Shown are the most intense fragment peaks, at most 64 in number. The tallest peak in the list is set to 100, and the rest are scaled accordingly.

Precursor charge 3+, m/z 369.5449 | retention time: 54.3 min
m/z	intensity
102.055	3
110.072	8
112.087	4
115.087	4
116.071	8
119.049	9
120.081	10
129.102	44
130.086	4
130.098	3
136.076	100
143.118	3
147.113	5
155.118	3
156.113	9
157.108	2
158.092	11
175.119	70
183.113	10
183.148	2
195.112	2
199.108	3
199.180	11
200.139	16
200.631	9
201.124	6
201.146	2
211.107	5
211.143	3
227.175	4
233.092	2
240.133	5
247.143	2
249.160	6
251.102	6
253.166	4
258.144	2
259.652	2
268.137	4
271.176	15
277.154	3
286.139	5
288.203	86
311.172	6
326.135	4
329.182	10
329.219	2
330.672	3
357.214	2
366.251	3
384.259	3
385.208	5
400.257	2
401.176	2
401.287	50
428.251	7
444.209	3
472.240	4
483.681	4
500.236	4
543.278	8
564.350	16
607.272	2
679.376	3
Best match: AKEVDYLLR
Conf.: possible
Also possible: AKEVDYLIR (possible)
Measured neutral mass: 1105.613 Da
Explained peaks, assuming the first: [(136.076, "Y immonium"), (288.203, "y2"), (175.119, "y1"), (401.287, "y3"), (564.350, "y4"), (200.139, "b2"), (271.176, "y2-NH3"), (199.180, "internal-LL-CO"), (158.092, "y1-NH3"), (183.113, "b2-NH3"), (329.182, "b3"), (543.278, "b5"), (428.251, "b4"), (311.172, "b3-H2O"), (249.160, "internal-YL-CO"), (240.133, "internal-KE-H2O"), (112.087, "R-NH3 immonium"), (472.240, "internal-KEVD"), (227.175, "internal-LL"), (102.055, "E immonium"), (679.376, "y5"), (277.154, "internal-YL"), (384.259, "y3-NH3"), (357.214, "internal-KEV"), (258.144, "internal-KE"), (201.146, "y3(2+)"), (157.108, "y1-H2O"), (400.257, "a4")]

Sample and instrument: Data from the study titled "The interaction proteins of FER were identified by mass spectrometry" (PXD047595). Species: Arabidopsis thaliana. Experimental condition: genotype: FER-GFP transgenic; treatment: FER-GFP pull-down. The proteins had been digested by trypsin. Tandem mass spectra were obtained on Q Exactive Plus by means of HCD fragmentation.